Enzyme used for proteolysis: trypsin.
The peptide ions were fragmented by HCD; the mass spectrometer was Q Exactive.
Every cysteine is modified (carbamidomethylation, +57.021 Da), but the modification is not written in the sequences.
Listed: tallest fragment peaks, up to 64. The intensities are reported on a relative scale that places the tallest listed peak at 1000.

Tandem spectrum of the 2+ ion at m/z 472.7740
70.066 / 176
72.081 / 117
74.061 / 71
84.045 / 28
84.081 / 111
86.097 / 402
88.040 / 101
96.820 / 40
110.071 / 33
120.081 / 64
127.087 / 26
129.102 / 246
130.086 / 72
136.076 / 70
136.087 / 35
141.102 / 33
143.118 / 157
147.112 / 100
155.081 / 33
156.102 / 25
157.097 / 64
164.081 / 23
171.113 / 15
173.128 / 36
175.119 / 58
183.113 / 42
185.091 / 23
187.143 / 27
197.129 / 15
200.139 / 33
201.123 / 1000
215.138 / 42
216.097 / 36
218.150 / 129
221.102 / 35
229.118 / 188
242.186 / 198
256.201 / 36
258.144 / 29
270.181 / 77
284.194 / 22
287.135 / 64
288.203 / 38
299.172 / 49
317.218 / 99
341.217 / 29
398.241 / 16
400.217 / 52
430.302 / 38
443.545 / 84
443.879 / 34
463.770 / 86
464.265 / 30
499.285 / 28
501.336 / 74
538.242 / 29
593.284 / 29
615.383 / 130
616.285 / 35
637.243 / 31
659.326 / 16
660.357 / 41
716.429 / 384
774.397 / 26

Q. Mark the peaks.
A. y_1 147.112; y_2 218.150; y_3 317.218; y_4 430.302; y_5 501.336; y_6 615.383; y_7 716.429; b_2 229.118; y_1-H2O 129.102; y_1-NH3 130.086; y_2-H2O 200.139; a_1 88.040; a_2 201.123; precursor-H2O++ 463.770; precursor-NH3++ 464.265; internal VA-CO 143.118; internal VA 171.113; internal LT-CO 187.143; internal LT-H2O 197.129; internal LT 215.138; internal TN 216.097; internal TNA 287.135; internal NAL 299.172; internal NALV 398.241; internal LTNA 400.217; Imm-V 72.081; Imm-T 74.061; Imm-K-NH3 84.081; Imm-L/I 86.097

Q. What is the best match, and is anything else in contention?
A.
1) DLTNALVAK (prob. 99%)

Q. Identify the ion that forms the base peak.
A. Identity of m/z 201.123: a_2 - the first 2 residues (DL), charge 1+, minus CO.

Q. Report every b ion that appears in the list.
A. b2.

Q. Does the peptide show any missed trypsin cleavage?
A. None were missed.

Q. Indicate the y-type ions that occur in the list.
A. y1, y2, y3, y4, y5, y6 and y7.